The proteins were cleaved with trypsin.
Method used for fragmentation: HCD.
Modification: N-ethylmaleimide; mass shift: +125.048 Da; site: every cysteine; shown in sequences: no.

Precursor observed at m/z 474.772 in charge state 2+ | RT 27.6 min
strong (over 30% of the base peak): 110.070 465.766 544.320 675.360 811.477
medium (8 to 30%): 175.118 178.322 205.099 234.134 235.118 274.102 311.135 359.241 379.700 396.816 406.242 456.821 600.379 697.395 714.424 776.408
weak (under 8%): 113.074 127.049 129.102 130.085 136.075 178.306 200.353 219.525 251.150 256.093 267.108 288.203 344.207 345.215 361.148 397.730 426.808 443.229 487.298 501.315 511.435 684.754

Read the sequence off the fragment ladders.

The 2+ precursor ion, m/z 474.772, has neutral mass 947.529 Da.

y-ion series, C-terminus onward, starting at 19.018 (water plus a proton):
y1 175.118: +156.100 = R
y2 288.203: +113.085 = L/I
y4 501.315: +213.112 = maybe G + R, or N + V; order not shown
y5 600.379: +99.064 = V
y6 714.424: +114.045 = N
y7 811.477: +97.053 = P
From: last y ion; to: whole peptide (MH+); difference: 137.06 = H

Combined: HPNV<gap 213.112>LR. These steps give only the mass of each gap. I and L are not distinguished.

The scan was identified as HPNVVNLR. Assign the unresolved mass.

213.112 Da is VN, whose residues add up to 213.111.
Peptide mass: 947.530 Da (calculated).

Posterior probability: 99%
Ion assignments:
- 110.070: Imm-H
- 175.118: y1
- 235.118: b2
- 288.203: y2
- 397.730: y7-NH3++
- 406.242: y7++
- 465.766: precursor-H2O++
- 501.315: y4
- 600.379: y5
- 697.395: y6-NH3
- 714.424: y6
- 811.477: y7
Further peaks fit a co-eluting peptide: GDTMGQALR, charge 2, m/z 474.73; its peaks: b3 274.102, y3 359.241, y4 487.298, y5 544.320, y6 675.360, y7 776.408